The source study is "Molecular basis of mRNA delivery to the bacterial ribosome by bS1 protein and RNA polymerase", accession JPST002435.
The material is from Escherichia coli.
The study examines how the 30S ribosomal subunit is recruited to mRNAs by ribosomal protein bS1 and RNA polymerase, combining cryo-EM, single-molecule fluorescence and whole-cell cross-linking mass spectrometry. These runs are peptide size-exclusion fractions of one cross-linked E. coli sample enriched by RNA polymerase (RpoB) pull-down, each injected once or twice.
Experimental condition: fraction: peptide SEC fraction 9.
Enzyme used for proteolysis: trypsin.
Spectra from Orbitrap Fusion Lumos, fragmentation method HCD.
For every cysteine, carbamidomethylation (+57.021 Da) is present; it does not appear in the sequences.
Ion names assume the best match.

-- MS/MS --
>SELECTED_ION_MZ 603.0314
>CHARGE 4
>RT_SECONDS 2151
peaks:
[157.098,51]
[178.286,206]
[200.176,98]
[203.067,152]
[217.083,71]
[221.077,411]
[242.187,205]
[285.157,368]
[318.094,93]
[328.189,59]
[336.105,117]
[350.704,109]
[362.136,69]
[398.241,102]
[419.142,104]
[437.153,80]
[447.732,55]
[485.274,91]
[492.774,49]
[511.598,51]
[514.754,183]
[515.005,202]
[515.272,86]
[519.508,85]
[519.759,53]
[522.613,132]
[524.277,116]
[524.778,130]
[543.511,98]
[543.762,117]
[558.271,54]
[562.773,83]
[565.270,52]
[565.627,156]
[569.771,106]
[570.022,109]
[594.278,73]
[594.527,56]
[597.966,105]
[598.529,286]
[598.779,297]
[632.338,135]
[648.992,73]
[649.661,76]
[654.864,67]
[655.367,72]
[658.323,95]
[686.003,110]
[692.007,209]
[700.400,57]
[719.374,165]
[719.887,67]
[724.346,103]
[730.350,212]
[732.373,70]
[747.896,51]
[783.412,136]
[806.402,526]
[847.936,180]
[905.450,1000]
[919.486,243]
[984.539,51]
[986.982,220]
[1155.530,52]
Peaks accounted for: 221.08 y2, 336.11 y3, 437.15 y4, 655.37 b5, 328.19 b5++, 984.54 b9, 492.77 b9++, 654.86 b12++, 747.90 b14++, 783.41 b15++, 522.61 b15+++, 847.94 b16++, 565.63 b16+++, 905.45 b17++, 986.98 b18++, 658.32 b18+++, 692.01 b19+++, 730.35 b20+++, 203.07 y2-H2O, 318.09 y3-H2O, 419.14 y4-H2O, 524.28 b4-H2O, 598.53 precursor-H2O++++, 598.78 precursor-NH3++++, 217.08 internal TD
Putative IDs:
1. RFHTLSGGKPQVEGAEDYTDSD, 99%
Molecular formula: C102H153N29O39
Cleavages seen: 10 of 21
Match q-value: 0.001
From protein: Macrodomain Ori protein (maoP, P0ADN4)
Precursor neutral mass: 2408.096 Da
Stretches of unproven order: R1-L5, S6-K9, P10-V12, E13-G14, S21-D22